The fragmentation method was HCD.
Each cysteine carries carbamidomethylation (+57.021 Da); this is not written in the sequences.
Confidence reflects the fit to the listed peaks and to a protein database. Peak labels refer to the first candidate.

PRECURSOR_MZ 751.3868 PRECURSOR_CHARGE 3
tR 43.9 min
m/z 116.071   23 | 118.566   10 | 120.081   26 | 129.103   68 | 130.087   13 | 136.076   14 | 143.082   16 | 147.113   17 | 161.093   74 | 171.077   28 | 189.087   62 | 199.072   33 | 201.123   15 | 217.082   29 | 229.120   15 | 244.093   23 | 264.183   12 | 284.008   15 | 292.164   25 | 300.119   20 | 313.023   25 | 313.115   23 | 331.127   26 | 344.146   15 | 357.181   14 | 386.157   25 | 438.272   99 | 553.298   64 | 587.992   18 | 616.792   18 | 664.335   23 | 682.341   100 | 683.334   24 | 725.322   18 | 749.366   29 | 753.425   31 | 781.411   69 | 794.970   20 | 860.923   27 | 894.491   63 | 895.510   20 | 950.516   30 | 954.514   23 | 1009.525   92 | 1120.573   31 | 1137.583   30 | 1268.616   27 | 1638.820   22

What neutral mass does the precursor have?
2251.139 Da, i.e. (m/z − 1.00728) × 3.

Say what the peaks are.
129.10,y1-H2O
130.09,y1-NH3
136.08,imm Y
147.11,y1
189.09,SE-CO internal
199.07,SE-H2O internal
201.12,LD-CO internal
217.08,SE internal
229.12,LD internal
244.09,QD internal
292.16,YK internal
344.15,VED internal
438.27,y3
553.30,y4
664.34,y5-H2O
682.34,y5
781.41,y6
894.49,y7
1009.53,y8
1137.58,y9
1268.62,y10

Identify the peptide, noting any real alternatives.
RLDSELRNMQDLVEDYKK (confident, 99%)